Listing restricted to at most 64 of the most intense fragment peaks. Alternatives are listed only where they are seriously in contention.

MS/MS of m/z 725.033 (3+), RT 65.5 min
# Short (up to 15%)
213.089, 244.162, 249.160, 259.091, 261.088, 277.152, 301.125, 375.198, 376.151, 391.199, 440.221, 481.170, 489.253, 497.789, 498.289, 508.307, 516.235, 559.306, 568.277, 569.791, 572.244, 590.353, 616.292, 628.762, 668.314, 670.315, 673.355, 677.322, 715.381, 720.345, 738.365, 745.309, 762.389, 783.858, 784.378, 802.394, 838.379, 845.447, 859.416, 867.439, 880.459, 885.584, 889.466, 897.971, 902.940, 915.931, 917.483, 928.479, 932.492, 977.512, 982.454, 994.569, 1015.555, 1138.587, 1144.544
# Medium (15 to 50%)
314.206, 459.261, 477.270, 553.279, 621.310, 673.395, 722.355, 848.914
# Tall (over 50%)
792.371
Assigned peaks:
ion	m/z
y2	244.162
b3	314.206
y4	459.261
b4	477.270
y9++	516.235
int(PGMGPL)	553.279
b5	590.353
y11++	621.310
y6	673.355
y15-NH3++	783.858
y7-H2O	784.378
y15++	792.371
y7	802.394
y16++	848.914
b9	932.492
y10	1144.544
Best candidate: SILYIPGMGPLNN[Deamidated]EDVTNPK - 50%; else SILYIPGMGPLN[Deamidated]NEDVTNPK - 50%

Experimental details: The material is from Arabidopsis thaliana. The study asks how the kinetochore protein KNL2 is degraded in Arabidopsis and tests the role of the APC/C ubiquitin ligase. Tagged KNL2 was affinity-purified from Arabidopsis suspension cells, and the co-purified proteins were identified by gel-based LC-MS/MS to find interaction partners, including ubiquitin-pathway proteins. Sample conditions: extract: IgG bead affinity purification, in-gel tryptic digest. Enzymatic digestion was performed using trypsin. Source instrument: maXis.